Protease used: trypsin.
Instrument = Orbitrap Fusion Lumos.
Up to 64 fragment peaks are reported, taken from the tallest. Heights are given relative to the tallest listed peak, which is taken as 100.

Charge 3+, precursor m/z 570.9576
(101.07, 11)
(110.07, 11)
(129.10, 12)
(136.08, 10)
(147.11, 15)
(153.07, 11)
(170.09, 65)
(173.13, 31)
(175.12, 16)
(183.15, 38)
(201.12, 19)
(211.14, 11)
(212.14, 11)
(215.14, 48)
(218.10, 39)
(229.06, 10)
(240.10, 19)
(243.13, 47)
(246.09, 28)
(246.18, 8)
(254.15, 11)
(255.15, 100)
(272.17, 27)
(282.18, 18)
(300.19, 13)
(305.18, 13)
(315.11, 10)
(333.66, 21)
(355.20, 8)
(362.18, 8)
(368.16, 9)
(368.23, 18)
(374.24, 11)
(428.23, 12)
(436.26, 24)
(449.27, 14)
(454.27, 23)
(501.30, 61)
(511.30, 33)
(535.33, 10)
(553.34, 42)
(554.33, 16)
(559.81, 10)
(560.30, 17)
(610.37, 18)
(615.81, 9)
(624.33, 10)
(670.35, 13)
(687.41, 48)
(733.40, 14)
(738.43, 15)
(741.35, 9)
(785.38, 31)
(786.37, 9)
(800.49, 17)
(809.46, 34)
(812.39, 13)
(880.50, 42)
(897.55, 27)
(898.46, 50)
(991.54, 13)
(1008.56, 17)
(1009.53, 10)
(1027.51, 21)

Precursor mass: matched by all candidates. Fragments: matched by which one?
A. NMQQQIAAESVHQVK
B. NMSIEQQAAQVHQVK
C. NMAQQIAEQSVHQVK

(B)
Tally of matched b and y ions: 7 for A, 11 for B and 7 for C.

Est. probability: 99%
Peak assignments: imm Q 101.07 | imm H 110.07 | y1-H2O 129.10 | y1 147.11 | a2 218.10 | b2-NH3 229.06 | b2 246.09 | y2 246.18 | b3-H2O 315.11 | y3 374.24 | y4 511.30 | y10-NH3++ 560.30 | y5 610.37 | y11-H2O++ 624.33 | y13++ 733.40 | y6 738.43 | y7 809.46 | y8 880.50 | y9-NH3 991.54 | y9 1008.56